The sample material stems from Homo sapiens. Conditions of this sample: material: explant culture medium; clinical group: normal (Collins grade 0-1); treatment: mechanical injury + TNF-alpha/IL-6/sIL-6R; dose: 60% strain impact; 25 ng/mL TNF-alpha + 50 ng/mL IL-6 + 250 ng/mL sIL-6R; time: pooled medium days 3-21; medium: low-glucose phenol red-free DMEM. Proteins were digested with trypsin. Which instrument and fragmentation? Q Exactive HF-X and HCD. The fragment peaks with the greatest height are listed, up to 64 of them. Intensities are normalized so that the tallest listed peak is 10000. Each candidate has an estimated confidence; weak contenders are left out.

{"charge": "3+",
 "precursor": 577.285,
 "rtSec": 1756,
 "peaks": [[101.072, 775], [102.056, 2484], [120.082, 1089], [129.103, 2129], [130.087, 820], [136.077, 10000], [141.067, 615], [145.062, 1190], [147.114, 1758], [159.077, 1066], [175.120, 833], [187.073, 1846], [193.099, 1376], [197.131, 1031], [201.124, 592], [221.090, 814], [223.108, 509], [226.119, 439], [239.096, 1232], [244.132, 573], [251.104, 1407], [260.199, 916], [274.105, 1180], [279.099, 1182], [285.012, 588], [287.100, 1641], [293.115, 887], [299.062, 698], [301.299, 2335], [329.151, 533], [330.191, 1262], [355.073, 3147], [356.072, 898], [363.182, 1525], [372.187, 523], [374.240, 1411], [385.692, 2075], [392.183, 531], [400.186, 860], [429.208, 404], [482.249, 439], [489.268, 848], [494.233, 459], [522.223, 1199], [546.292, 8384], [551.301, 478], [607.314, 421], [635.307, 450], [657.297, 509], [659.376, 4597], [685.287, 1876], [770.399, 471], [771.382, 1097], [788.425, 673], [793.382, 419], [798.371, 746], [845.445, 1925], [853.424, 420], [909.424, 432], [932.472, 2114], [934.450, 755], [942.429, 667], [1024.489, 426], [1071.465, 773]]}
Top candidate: YDKDYLSGELGDNLK
Certainty: confident
Calculated mass: 1728.8206 Da
Share of listed intensity explained: 68%
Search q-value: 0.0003
Protein match: Fibrillin-1 (FBN1, P35555)
Order taken from the database: Y1-D2, K3-D4
Assigned peaks: [(136.08, "Imm-Y"), (546.29, "y5"), (659.38, "y6"), (102.06, "Imm-E"), (129.10, "y1-H2O"), (932.47, "y9"), (845.45, "y8"), (685.29, "b5"), (187.07, "internal-GE"), (147.11, "y1"), (287.10, "internal-GDN"), (374.24, "y3"), (251.10, "a2"), (330.19, "y6 2+"), (522.22, "b4"), (145.06, "internal-SG"), (279.10, "b2"), (274.11, "internal-SGE"), (771.38, "y7-NH3"), (159.08, "internal-GE-CO"), (260.20, "y2"), (400.19, "internal-LGDN"), (489.27, "y4"), (130.09, "y1-NH3"), (1071.47, "b9"), (798.37, "b6"), (788.43, "y7"), (942.43, "b8"), (201.12, "internal-LS"), (244.13, "internal-DK"), (392.18, "internal-DYL"), (657.30, "a5"), (770.40, "y7-H2O")]